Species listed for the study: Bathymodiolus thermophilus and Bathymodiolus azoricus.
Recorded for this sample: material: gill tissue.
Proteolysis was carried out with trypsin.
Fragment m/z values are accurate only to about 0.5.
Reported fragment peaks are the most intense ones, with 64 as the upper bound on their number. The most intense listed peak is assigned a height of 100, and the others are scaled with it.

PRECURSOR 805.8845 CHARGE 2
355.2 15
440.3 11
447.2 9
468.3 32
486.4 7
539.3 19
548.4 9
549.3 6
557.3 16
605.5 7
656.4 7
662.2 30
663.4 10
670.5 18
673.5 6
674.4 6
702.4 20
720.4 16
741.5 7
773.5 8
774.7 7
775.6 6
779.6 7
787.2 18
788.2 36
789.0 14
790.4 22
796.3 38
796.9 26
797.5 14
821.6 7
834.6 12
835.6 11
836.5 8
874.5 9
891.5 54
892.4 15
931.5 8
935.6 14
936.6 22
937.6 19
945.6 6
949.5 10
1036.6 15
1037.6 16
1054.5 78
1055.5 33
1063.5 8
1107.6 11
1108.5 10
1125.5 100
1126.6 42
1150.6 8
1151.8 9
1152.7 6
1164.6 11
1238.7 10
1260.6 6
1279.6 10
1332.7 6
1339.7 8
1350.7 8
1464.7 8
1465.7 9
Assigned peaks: 355.2 [b4-18] | 447.2 [y4] | 468.3 [b5-18] | 486.4 [b5] | 539.3 [b6-18] | 548.4 [y5] | 557.3 [b6] | 662.2 [y6] | 670.5 [y12^2+] | 702.4 [b7-18] | 720.4 [b7] | 773.5 [y7-17] | 790.4 [y7] | 796.9 [parent-18^2+] | 821.6 [b8] | 874.5 [y8-17] | 891.5 [y8] | 892.4 [y8 13C] | 931.5 [b9-18] | 949.5 [b9] | 1036.6 [y9-18] | 1054.5 [y9] | 1055.5 [y9 13C] | 1063.5 [b10] | 1107.6 [y10-18] | 1125.5 [y10] | 1126.6 [y10 13C] | 1164.6 [b11] | 1238.7 [y11] | 1279.6 [b12] | 1332.7 [b13-18] | 1339.7 [y12] | 1350.7 [b13] | 1464.7 [b14] | 1465.7 [b14 13C]
ID: DGVTIAYTQNTDANK
Match probability: 99%
Chemical formula: C67H107N19O27
Calculated monoisotopic mass: 1609.7584 Da
Mass error: -2.4 ppm
Share of listed intensity explained: 67%
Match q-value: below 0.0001
Observed mass: 1609.754 Da
Residues the ladder does not order: D1-V3